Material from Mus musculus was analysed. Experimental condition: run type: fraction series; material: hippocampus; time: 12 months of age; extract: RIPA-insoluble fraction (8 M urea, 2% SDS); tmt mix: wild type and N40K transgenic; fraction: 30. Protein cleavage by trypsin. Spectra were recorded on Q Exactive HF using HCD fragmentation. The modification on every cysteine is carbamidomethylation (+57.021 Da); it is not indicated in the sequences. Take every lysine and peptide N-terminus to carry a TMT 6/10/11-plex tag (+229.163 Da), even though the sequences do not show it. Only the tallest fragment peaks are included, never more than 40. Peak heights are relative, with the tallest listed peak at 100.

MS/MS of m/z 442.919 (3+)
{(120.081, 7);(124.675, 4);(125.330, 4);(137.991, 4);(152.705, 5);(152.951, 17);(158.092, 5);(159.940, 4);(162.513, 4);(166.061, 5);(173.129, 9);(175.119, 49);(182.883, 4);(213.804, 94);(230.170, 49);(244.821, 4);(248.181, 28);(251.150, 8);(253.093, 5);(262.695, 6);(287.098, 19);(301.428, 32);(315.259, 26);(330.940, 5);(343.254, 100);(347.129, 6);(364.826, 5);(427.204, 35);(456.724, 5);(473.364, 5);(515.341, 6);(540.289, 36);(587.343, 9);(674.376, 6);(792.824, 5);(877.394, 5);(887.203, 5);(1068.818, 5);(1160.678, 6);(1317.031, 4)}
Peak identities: 175.119 (y1 +R), 427.204 (y3 +HD), 540.289 (y4 +L), 343.254 (b1 +L), 587.343 (b3 +PM(ox)), 674.376 (b4 +S), 158.092 (y1-NH3), 315.259 (a1), 251.150 (int LH), 253.093 (int HD), 230.170 (intact tag)
Peptide candidates:
1. LPM(ox)SLLHDR	99%
Mods: oxidation on M3
Formula: C55[13C]4H100N15[15N]O16S
Theoretical neutral mass: 1325.7328 Da
Intensity explained: 51%
Cleavages seen: 6 of 8
Organism: Mus musculus
Measured neutral mass: 1325.735 Da